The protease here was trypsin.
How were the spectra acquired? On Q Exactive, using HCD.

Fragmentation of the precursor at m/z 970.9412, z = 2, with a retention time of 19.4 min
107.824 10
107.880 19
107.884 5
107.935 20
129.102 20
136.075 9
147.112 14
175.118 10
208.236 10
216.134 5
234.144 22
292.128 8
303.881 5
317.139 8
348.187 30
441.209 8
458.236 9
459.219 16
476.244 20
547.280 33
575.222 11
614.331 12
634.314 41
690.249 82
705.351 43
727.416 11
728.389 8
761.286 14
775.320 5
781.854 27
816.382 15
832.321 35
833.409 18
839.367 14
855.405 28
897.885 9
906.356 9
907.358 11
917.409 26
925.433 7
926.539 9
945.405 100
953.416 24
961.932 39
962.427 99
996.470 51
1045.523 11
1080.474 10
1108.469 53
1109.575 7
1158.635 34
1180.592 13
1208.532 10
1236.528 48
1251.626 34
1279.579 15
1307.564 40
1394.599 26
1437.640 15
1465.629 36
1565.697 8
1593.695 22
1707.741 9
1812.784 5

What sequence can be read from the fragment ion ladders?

Given a precursor m/z of 970.9412 and a charge of 2+, the neutral mass equals 1939.868 Da.

Starting from water plus a proton (19.018), the y series reads from the C-terminus:
y1 147.112: +128.094 = K
y2 234.144: +87.032 = S
y3 348.187: +114.043 = N
y4 476.244: +128.057 = Q
y5 547.280: +71.036 = A
y6 634.314: +87.034 = S
y7 705.351: +71.037 = A
y8 833.409: +128.058 = Q
y9 996.470: +163.061 = Y
y11 1180.592: +184.122 = perhaps A + L/I (order unknown)
y12 1251.626: +71.034 = A
Final y -> MH+: 689.25 = residues left unassigned

b series, read from the N-terminus, beginning at a proton (1.007):
b2 317.139: +316.132 = perhaps C(+57.02) + R (order unknown)
b4 575.222: +258.083 = perhaps E + E
b5 690.249: +115.027 = D
b6 761.286: +71.037 = A
b7 832.321: +71.035 = A
b8 945.405: +113.084 = L/I
b9 1108.469: +163.064 = Y
b10 1236.528: +128.059 = Q
b11 1307.564: +71.036 = A
b12 1394.599: +87.035 = S
b13 1465.629: +71.030 = A
b14 1593.695: +128.066 = Q
b15 1707.741: +114.046 = N
Interval from the last b ion to the full peptide (MH+ less H2O): 215.12 = perhaps K + S (order unknown)

Partial sequence: (316.132 Da)(258.083 Da)DAALYQASAQNSK. Leu and Ile weigh the same, so both are written L.

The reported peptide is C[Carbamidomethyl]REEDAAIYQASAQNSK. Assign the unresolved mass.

C[Carbamidomethyl]R accounts for the 316.132 gap (calc. 316.132).
EE accounts for the 258.083 gap (calc. 258.085).
Peptide mass: 1939.869 Da (calculated).

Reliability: 0.99
Annotated peaks:
| m/z | ion |
|---|---|
| 129.102 | y1-H2O |
| 136.075 | immonium Y |
| 147.112 | y1 |
| 216.134 | y2-H2O |
| 234.144 | y2 |
| 292.128 | int YQ |
| 317.139 | b2 |
| 348.187 | y3 |
| 458.236 | y4-H2O |
| 459.219 | y4-NH3 |
| 476.244 | y4 |
| 547.280 | y5 |
| 575.222 | b4 |
| 634.314 | y6 |
| 690.249 | b5 |
| 705.351 | y7 |
| 761.286 | b6 |
| 816.382 | y8-NH3 |
| 832.321 | b7 |
| 833.409 | y8 |
| 897.885 | b16(2+) |
| 917.409 | a8 |
| 945.405 | b8 |
| 961.932 | parent-H2O(2+) |
| 962.427 | parent-NH3(2+) |
| 996.470 | y9 |
| 1080.474 | a9 |
| 1108.469 | b9 |
| 1180.592 | y11 |
| 1208.532 | a10 |
| 1236.528 | b10 |
| 1251.626 | y12 |
| 1307.564 | b11 |
| 1394.599 | b12 |
| 1437.640 | a13 |
| 1465.629 | b13 |
| 1565.697 | a14 |
| 1593.695 | b14 |
| 1707.741 | b15 |